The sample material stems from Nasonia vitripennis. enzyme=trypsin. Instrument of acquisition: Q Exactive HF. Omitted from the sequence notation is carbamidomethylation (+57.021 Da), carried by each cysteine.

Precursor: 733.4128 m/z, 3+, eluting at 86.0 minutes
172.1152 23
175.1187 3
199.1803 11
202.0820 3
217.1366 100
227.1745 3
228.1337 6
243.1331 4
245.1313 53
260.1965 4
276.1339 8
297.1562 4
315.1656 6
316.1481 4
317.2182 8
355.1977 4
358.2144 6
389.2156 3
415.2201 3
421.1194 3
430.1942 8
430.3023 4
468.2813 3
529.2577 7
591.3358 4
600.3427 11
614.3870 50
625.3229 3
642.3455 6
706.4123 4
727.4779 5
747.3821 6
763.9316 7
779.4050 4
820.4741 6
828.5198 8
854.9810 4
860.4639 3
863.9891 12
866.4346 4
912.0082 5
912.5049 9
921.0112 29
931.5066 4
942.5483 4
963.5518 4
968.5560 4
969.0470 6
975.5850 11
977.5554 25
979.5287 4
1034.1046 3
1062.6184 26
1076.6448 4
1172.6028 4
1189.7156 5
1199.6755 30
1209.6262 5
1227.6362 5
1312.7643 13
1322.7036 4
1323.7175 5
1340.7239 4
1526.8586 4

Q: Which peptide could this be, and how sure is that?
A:
#1 MLINSLDVIHSFTIPSLGIK (confidence 99%)

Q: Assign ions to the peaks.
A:
m/z 199.1803: int(LI-28)
m/z 202.0820: int(NS)
m/z 217.1366: a2
m/z 227.1745: int(LI)
m/z 228.1337: int(IN)
m/z 245.1313: b2
m/z 260.1965: y2
m/z 297.1562: int(INS-18)
m/z 315.1656: int(INS)
m/z 316.1481: int(SLD)
m/z 317.2182: y3
m/z 355.1977: int(PSLG)
m/z 358.2144: b3
m/z 415.2201: int(SLDV)
m/z 430.1942: int(NSLD)
m/z 430.3023: y4
m/z 468.2813: int(PSLGI)
m/z 591.3358: y11-18(2+)
m/z 600.3427: y11(2+)
m/z 614.3870: y6
m/z 706.4123: y13(2+)
m/z 727.4779: y7
m/z 763.9316: y14(2+)
m/z 820.4741: y15(2+)
m/z 828.5198: y8
m/z 854.9810: y16-18(2+)
m/z 863.9891: y16(2+)
m/z 912.0082: y17-18(2+)
m/z 912.5049: y17-17(2+)
m/z 921.0112: y17(2+)
m/z 968.5560: y18-18(2+)
m/z 969.0470: y18-17(2+)
m/z 975.5850: y9
m/z 977.5554: y18(2+)
m/z 1034.1046: y19(2+)
m/z 1062.6184: y10
m/z 1199.6755: y11
m/z 1312.7643: y12
m/z 1526.8586: y14

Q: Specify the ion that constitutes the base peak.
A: The peak at m/z 217.1366 is assigned to a2, which represents the first 2 residues (ML), charge 1+, minus CO.

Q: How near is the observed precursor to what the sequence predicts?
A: A theoretical m/z of 733.4133 puts the error at -0.7 ppm.

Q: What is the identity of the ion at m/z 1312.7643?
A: At m/z 1312.7643 the ion is y12, which denotes the last 12 residues (IHSFTIPSLGIK), charge 1+.